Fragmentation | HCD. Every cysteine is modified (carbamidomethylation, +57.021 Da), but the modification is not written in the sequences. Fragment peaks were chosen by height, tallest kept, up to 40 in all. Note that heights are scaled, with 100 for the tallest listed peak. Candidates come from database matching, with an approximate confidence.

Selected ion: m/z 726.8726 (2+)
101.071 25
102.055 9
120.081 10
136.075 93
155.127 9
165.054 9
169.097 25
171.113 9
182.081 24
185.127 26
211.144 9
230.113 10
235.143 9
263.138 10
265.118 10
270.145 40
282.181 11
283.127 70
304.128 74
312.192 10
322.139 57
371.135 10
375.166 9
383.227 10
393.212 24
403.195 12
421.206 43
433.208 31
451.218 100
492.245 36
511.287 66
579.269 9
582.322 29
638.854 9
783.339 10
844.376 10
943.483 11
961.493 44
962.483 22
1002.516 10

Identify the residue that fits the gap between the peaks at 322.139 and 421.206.
Measured gap 99.067 versus residue mass 99.068: a match to valine (V).

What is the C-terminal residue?
It is tyrosine (Y).

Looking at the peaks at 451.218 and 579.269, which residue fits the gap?
Subtraction gives 128.051, which matches the residue mass of glutamine (Q) (128.059).

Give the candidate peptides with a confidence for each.
ASYVAPLTAQPATY
Estimated confidence: near certain, 99%

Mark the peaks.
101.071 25 immonium Q
102.055 9 none
120.081 10 none
136.075 93 immonium Y
155.127 9 none
165.054 9 none
169.097 25 AP internal
171.113 9 VA internal
182.081 24 y1
185.127 26 none
211.144 9 PL internal
230.113 10 none
235.143 9 YV-CO internal
263.138 10 YV internal
265.118 10 y2-H2O
270.145 40 PAT internal
282.181 11 APL internal
283.127 70 y2
304.128 74 b3-H2O
312.192 10 PLT internal
322.139 57 b3
371.135 10 none
375.166 9 none
383.227 10 APLT internal
393.212 24 a4
403.195 12 b4-H2O
421.206 43 b4
433.208 31 y4-H2O
451.218 100 y4
492.245 36 b5
511.287 66 PLTAQ internal
579.269 9 y5
582.322 29 none
638.854 9 none
783.339 10 none
844.376 10 none
943.483 11 y9-H2O
961.493 44 y9
962.483 22 none
1002.516 10 b10

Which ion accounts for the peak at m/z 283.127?
m/z 283.127 is y2: the last 2 residues (TY), charge 1+.